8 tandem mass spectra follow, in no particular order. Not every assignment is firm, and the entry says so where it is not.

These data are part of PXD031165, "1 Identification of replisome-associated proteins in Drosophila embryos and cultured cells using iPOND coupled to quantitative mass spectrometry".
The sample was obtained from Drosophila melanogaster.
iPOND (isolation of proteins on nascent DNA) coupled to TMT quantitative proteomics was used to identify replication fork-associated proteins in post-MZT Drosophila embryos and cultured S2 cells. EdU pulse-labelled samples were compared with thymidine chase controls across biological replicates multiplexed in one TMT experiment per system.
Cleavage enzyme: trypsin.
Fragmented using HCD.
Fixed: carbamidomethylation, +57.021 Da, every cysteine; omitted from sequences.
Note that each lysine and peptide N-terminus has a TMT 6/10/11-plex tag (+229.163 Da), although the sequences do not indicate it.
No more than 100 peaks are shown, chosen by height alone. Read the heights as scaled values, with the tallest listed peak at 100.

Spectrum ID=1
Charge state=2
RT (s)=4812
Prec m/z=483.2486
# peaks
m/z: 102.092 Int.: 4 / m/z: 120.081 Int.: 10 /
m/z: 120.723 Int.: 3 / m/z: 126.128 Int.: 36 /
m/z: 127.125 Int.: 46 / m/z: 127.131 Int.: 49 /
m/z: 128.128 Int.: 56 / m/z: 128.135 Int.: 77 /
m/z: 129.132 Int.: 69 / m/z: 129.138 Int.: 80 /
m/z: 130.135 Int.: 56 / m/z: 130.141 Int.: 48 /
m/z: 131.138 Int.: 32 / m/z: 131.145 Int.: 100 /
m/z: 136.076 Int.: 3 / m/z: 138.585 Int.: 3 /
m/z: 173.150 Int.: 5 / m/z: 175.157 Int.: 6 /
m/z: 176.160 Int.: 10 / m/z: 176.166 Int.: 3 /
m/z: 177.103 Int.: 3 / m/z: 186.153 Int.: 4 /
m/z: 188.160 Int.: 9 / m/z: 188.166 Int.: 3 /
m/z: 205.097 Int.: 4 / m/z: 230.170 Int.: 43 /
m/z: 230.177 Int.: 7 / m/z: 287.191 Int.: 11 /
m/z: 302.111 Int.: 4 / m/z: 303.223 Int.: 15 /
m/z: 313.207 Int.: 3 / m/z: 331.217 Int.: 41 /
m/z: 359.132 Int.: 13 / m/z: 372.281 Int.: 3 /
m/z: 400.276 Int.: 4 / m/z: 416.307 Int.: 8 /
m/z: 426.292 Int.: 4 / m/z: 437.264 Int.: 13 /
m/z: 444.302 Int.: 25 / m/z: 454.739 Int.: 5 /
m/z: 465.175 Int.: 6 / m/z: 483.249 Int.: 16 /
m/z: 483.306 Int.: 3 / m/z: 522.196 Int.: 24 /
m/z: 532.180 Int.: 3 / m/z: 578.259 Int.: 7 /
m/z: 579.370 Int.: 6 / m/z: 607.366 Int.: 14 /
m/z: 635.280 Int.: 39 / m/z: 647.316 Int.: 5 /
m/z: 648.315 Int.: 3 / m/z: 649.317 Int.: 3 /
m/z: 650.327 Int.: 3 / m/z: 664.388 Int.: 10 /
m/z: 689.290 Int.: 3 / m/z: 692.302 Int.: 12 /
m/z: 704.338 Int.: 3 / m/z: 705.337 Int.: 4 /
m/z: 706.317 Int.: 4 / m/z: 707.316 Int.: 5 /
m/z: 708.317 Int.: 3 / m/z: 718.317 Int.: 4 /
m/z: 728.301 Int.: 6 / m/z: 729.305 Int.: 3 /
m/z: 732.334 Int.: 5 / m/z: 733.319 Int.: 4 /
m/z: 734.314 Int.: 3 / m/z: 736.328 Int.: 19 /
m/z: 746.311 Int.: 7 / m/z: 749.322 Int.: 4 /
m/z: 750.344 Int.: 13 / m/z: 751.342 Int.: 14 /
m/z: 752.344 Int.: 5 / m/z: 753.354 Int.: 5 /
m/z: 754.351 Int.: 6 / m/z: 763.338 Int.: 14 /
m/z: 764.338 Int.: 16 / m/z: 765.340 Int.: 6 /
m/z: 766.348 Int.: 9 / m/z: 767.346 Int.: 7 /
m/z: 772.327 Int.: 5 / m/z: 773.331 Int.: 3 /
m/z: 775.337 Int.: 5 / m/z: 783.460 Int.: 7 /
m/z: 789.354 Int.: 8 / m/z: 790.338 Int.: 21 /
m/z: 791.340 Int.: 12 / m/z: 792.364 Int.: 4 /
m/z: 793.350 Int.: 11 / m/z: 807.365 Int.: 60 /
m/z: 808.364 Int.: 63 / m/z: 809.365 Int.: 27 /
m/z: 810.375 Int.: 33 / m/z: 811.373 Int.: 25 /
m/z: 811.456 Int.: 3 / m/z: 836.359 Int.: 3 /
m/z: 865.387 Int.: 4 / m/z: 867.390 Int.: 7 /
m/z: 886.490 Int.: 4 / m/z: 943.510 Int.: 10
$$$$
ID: no reliable match

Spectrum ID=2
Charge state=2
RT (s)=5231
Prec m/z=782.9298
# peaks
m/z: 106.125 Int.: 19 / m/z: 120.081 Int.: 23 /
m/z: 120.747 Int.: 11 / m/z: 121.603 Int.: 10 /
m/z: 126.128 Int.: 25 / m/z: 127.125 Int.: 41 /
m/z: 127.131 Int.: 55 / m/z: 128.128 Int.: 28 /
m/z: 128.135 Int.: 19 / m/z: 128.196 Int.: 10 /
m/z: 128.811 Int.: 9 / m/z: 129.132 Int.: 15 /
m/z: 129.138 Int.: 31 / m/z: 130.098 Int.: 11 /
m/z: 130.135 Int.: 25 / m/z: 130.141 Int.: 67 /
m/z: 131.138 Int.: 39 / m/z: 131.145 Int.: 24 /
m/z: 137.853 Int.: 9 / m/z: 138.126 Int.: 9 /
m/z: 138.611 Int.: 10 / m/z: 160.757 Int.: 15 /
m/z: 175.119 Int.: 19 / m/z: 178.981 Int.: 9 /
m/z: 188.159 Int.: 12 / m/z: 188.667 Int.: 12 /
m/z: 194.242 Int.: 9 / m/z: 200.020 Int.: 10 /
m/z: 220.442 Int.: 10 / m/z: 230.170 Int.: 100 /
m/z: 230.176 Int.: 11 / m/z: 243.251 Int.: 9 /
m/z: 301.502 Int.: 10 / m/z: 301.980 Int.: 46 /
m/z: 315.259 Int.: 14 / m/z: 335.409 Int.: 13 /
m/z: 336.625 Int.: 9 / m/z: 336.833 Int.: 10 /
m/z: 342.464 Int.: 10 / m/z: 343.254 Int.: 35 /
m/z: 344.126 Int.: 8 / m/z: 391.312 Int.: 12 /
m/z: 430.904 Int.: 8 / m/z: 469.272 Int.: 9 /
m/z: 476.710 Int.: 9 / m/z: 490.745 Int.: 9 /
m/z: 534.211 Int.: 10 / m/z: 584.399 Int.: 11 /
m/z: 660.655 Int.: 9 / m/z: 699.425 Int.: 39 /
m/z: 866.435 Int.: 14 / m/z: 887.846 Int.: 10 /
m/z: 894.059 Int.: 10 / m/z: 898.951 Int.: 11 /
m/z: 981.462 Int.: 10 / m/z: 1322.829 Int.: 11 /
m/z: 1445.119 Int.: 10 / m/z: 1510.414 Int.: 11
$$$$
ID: LLQDFNSLTER (0.70)
Peak annotations:
  175.12 y1
  866.44 y7
  981.46 y8
  343.25 b1
  584.40 b3
  699.43 b4
  315.26 a1
  120.08 immonium F
  230.17 whole tag
  126.13 reporter
  127.13 reporter
  127.13 reporter
  128.13 reporter
  128.14 reporter
  129.13 reporter
  129.14 reporter
  130.14 reporter
  130.14 reporter
  131.14 reporter
  131.15 reporter

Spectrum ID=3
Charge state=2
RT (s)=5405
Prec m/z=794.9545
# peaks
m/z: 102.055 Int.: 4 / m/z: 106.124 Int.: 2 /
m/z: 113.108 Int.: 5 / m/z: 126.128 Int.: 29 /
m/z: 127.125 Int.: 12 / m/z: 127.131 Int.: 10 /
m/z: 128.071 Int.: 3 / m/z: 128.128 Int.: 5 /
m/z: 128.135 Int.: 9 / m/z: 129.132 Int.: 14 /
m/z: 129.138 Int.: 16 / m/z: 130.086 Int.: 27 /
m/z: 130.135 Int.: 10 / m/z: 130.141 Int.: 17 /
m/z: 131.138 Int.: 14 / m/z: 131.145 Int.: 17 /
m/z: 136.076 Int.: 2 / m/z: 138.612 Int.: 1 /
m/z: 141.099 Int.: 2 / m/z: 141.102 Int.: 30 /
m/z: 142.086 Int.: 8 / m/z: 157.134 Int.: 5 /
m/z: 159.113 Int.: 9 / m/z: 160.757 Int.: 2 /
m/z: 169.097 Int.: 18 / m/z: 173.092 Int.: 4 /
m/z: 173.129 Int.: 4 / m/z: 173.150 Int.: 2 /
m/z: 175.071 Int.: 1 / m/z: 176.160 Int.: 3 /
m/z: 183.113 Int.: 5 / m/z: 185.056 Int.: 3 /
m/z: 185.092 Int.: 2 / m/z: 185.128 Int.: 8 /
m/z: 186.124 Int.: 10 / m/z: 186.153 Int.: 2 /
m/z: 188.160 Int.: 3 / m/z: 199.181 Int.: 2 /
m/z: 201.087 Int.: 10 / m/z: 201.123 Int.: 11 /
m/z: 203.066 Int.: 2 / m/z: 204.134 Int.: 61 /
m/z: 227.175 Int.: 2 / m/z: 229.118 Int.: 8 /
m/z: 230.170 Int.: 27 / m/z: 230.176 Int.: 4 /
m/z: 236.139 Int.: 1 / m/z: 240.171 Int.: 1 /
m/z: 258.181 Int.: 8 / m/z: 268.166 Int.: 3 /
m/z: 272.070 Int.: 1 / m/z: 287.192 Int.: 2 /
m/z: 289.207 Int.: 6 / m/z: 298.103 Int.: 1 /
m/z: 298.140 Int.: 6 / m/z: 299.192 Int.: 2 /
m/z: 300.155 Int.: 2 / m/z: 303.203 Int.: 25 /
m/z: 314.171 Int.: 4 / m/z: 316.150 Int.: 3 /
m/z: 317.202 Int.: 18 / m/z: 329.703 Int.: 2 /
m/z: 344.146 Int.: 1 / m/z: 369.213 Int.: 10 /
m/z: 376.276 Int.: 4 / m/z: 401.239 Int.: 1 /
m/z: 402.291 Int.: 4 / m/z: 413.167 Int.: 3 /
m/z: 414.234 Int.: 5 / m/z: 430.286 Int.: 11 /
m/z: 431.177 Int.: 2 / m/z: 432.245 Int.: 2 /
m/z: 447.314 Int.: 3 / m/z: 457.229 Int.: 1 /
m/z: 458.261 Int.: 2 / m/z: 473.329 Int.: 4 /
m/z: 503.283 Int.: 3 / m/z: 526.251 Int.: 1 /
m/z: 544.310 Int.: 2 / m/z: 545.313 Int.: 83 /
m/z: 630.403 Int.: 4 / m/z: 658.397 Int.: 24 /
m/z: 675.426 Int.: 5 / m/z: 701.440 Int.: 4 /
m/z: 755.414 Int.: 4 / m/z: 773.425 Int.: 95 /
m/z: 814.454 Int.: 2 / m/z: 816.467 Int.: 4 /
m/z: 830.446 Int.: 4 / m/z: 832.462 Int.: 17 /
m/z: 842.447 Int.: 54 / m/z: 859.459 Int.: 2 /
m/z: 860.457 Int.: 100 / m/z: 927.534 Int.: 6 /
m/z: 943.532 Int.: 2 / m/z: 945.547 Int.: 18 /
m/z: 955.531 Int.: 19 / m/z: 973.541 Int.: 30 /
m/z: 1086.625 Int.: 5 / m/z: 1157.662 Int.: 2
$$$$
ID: no reliable match

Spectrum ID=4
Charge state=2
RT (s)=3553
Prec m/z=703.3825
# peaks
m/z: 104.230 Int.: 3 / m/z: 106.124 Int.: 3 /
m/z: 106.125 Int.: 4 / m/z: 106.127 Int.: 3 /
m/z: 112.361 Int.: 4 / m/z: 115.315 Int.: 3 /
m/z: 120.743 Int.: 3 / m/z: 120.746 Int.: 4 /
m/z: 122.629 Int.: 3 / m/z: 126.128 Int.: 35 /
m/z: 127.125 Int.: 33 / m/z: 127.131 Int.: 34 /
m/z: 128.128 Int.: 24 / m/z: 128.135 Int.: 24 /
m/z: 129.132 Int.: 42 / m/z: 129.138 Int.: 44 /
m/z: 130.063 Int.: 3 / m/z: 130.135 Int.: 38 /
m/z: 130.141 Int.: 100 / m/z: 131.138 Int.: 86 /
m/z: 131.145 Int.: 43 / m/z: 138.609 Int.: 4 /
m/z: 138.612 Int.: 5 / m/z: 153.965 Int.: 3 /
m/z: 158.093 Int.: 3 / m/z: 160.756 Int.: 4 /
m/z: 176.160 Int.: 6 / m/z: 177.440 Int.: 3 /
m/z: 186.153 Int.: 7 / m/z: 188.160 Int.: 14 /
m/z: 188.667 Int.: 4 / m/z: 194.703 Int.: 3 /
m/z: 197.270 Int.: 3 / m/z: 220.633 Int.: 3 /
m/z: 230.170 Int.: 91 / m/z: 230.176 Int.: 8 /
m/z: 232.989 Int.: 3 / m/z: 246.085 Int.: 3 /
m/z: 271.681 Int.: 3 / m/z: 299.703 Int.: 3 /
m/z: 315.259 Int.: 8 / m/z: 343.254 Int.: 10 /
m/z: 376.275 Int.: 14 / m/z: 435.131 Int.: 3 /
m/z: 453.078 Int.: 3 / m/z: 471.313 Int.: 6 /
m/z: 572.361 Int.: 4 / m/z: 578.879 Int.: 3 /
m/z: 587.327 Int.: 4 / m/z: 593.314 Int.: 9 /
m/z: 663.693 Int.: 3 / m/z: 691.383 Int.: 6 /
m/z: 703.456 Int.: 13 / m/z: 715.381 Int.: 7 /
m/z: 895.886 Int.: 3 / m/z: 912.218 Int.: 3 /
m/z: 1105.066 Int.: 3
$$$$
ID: LQEDEGEK (0.45)
Peak annotations:
  376.28 y1
  691.38 y4
  343.25 b1
  471.31 b2
  715.38 b4
  315.26 a1
  572.36 a3
  230.17 whole tag
  126.13 reporter
  127.13 reporter
  127.13 reporter
  128.13 reporter
  128.14 reporter
  129.13 reporter
  129.14 reporter
  130.14 reporter
  130.14 reporter
  131.14 reporter
  131.15 reporter

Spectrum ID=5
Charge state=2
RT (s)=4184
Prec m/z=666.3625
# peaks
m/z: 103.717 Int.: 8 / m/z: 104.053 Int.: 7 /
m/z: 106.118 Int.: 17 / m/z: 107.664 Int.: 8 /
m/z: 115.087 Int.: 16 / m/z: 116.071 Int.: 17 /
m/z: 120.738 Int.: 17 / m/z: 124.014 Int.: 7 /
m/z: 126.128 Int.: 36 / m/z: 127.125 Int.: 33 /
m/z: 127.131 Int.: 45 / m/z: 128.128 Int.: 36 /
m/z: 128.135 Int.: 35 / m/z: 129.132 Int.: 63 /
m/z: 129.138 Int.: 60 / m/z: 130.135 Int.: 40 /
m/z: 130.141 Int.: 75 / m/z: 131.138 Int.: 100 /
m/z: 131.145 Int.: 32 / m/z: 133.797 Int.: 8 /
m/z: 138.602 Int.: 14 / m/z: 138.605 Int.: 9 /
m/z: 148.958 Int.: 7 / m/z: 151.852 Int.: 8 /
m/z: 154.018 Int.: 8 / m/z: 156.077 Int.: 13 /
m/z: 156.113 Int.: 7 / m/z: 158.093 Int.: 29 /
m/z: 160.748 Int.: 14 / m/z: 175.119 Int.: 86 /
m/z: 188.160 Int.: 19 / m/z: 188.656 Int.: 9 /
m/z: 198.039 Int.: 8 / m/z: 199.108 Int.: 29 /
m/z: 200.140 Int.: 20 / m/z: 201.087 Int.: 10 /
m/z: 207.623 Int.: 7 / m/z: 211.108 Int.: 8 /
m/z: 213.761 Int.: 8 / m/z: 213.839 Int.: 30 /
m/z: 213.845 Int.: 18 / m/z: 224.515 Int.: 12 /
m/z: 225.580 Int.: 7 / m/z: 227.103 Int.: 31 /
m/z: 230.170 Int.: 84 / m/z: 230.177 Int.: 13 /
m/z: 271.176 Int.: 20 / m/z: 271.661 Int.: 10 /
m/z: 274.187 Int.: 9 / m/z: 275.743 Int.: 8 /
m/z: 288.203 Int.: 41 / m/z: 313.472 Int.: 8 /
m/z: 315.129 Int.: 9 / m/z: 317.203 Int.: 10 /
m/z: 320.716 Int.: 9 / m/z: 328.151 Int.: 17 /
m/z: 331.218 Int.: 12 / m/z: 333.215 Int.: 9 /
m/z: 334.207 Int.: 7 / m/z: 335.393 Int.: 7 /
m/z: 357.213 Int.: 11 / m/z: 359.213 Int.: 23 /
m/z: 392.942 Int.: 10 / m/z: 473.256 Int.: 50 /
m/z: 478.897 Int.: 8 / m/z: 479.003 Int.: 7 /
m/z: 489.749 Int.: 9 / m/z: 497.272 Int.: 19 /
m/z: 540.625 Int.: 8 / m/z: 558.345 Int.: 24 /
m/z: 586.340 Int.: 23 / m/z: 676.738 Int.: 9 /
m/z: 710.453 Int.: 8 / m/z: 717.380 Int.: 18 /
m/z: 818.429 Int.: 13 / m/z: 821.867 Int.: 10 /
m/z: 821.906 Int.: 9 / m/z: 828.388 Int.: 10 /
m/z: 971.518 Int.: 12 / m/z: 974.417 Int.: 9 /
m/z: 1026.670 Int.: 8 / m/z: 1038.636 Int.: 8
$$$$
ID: ENIMTPEIR (0.90)
Peak annotations:
  175.12 y1
  288.20 y2
  359.21 b1
  473.26 b2
  586.34 b3
  717.38 b4
  818.43 b5
  158.09 y1-17
  271.18 y2-17
  497.27 y4-17
  331.22 a1
  558.35 a3
  328.15 internal TPE
  104.05 immonium M
  230.17 whole tag
  126.13 reporter
  127.13 reporter
  127.13 reporter
  128.13 reporter
  128.14 reporter
  129.13 reporter
  129.14 reporter
  130.14 reporter
  130.14 reporter
  131.14 reporter
  131.15 reporter

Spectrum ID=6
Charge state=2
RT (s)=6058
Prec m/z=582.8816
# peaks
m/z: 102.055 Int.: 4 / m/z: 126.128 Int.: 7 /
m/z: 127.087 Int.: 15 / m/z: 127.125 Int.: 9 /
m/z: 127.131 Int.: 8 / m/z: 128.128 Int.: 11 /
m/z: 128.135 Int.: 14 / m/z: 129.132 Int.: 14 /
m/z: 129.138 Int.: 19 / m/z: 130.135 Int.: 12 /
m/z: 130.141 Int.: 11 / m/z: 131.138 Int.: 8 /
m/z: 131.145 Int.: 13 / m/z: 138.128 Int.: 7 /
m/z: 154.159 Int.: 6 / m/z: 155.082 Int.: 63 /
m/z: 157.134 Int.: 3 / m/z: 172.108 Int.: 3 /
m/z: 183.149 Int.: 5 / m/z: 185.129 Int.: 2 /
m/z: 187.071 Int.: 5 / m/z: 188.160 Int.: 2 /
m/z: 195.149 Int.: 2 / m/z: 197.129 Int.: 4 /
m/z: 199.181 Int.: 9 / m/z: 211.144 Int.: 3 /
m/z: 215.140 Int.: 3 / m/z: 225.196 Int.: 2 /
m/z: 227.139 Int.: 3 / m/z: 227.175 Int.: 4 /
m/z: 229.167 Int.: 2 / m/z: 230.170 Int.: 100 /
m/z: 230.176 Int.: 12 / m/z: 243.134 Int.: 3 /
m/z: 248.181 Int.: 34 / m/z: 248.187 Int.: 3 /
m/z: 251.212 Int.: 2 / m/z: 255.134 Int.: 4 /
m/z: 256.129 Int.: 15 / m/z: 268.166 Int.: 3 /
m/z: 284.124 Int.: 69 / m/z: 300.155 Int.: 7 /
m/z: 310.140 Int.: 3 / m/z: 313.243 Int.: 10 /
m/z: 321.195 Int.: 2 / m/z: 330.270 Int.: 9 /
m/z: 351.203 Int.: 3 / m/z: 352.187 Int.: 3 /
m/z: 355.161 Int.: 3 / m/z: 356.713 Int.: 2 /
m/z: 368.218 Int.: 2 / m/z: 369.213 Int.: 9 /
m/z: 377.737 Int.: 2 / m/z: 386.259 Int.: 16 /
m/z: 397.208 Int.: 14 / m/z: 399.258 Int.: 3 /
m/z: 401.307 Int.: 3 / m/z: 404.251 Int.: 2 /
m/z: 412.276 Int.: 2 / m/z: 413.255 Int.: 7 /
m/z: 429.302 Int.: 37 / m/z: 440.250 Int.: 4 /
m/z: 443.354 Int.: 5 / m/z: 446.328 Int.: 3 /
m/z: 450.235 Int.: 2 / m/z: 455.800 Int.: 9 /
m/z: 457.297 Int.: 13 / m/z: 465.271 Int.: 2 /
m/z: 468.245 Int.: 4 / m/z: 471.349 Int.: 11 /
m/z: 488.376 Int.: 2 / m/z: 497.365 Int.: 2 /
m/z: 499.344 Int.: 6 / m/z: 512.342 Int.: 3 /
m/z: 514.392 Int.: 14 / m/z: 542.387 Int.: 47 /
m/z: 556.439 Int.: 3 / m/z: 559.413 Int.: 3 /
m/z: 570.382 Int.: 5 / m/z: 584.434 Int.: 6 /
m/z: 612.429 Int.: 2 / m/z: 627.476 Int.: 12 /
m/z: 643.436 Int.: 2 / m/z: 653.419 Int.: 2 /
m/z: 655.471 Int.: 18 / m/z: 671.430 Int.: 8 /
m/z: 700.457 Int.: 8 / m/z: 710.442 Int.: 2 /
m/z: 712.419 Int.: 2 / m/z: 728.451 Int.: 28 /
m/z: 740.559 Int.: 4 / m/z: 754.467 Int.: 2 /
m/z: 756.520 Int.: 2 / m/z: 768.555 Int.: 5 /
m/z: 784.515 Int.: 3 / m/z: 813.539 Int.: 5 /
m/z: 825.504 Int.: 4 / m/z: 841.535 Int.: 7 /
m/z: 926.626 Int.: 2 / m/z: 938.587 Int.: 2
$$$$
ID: no reliable match

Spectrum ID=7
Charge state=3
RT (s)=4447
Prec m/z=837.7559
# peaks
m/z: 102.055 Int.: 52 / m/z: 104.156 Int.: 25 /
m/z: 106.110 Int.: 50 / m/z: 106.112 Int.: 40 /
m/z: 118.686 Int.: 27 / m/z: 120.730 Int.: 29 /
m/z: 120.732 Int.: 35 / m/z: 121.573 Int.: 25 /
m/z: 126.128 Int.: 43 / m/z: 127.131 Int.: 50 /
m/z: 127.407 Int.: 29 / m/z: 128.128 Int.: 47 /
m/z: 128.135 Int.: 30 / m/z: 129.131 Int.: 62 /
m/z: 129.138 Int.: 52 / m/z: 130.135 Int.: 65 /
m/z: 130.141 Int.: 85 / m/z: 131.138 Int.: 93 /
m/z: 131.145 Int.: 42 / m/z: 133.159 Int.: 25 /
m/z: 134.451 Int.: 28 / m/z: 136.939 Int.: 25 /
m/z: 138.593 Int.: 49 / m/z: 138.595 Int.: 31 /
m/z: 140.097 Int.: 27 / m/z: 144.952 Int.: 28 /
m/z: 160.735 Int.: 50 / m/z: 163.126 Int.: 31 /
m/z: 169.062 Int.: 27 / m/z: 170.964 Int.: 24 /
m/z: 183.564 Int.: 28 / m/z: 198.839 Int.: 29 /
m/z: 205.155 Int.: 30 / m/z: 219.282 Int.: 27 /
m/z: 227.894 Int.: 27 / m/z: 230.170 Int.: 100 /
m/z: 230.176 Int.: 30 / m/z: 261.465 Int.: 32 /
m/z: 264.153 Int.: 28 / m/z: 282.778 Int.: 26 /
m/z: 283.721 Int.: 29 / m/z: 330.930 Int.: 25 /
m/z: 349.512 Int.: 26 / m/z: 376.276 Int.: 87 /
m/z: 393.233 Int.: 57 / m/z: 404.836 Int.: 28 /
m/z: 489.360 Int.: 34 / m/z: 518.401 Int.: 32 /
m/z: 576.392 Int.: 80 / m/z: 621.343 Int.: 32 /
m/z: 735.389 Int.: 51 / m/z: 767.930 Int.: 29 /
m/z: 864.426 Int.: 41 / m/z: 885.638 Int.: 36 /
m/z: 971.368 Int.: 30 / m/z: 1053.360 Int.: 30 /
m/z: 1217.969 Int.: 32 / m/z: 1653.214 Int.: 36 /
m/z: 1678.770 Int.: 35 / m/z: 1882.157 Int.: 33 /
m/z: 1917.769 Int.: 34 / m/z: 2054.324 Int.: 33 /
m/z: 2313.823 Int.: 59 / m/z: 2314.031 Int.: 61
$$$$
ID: YVENEEADGDVLDEQSLK (0.90)
Peak annotations:
  376.28 y1
  489.36 y2
  576.39 y3
  393.23 b1
  621.34 b3
  735.39 b4
  864.43 b5
  1678.77 b13
  102.06 immonium E
  230.17 whole tag
  126.13 reporter
  127.13 reporter
  128.13 reporter
  128.14 reporter
  129.13 reporter
  129.14 reporter
  130.14 reporter
  130.14 reporter
  131.14 reporter
  131.15 reporter

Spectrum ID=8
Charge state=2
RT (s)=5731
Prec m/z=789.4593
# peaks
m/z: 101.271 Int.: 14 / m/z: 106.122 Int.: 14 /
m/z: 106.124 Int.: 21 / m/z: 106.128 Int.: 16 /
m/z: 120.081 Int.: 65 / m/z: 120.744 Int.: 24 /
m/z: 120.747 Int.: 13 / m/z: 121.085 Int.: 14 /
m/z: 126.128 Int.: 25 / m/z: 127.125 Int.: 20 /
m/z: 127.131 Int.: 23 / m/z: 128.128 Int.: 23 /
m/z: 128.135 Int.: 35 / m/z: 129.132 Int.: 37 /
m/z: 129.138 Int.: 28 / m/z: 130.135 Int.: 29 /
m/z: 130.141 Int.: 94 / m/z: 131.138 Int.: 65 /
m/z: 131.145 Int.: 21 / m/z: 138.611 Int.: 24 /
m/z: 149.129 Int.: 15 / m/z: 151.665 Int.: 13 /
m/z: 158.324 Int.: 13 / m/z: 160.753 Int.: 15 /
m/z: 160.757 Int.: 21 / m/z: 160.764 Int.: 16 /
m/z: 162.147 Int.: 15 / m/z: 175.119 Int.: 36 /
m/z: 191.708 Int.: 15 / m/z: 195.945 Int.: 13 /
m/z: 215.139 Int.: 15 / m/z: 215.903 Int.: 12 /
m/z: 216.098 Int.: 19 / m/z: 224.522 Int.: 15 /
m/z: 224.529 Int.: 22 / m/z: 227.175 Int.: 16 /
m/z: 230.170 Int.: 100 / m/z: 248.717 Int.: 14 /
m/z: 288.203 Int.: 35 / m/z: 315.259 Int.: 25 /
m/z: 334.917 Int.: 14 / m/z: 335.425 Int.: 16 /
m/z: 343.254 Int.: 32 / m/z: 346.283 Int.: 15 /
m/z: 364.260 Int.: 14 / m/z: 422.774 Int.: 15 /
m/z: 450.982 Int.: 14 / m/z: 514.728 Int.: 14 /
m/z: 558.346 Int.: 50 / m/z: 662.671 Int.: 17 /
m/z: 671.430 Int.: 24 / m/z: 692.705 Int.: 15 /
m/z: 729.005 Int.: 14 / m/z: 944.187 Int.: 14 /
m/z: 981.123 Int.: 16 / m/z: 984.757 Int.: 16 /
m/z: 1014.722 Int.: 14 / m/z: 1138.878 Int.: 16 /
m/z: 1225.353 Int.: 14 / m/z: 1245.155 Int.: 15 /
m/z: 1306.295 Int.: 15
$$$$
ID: ISQIITEFEIR (0.65)
Peak annotations:
  175.12 y1
  288.20 y2
  343.25 b1
  558.35 b3
  671.43 b4
  315.26 a1
  120.08 immonium F
  230.17 whole tag
  126.13 reporter
  127.13 reporter
  127.13 reporter
  128.13 reporter
  128.14 reporter
  129.13 reporter
  129.14 reporter
  130.14 reporter
  130.14 reporter
  131.14 reporter
  131.15 reporter
  121.09 immonium F isotope